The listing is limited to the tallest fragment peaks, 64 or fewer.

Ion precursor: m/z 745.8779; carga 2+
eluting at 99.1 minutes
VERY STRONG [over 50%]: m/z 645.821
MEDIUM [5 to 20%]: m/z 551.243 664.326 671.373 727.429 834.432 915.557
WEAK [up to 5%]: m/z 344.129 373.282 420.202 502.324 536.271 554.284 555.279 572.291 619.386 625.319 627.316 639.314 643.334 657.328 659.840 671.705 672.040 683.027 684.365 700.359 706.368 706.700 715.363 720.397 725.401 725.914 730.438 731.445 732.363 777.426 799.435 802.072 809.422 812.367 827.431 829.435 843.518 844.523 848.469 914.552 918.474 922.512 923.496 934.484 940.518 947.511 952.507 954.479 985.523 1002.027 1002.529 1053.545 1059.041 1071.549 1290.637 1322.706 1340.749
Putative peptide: SIPMDIGIIMNMR
Confidence: 99%
Modifications: none
Molecular formula: C63H111N17O18S3
Calculated mass: 1489.7455 Da
Precursor mass error: -2.9 ppm
Backbone bonds with an ion: 6 of 12
Peak identities: 420.20 is y3, 551.24 is y4, 664.33 is y5, 834.43 is y7, 947.51 is y8, 1290.64 is y11, 645.82 is y11++, 657.33 is b6, 827.43 is b8, 940.52 is b9, 1071.55 is b10, 639.31 is b6-H2O, 809.42 is b8-H2O, 922.51 is b9-H2O, 1053.55 is b10-H2O, 799.44 is a8, 344.13 is int PMD, 627.32 is int PMDIGI

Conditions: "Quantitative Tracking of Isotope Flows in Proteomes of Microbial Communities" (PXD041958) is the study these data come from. Chemoautotrophic acid mine drainage biofilms grown in laboratory bioreactors with (15NH4)2SO4 as nitrogen source; whole-cell protein extract digested and analysed by LC-MS/MS on an LTQ Orbitrap Velos with Orbitrap MS2. The sample: organism: acid mine drainage microbial community; material: biofilm; time: time point 0; setting: laboratory bioreactor, 40 °C, aerobic. Protein digestion was performed with trypsin. The mass spectrometer used was LTQ Orbitrap Velos, with CID as the fragmentation method.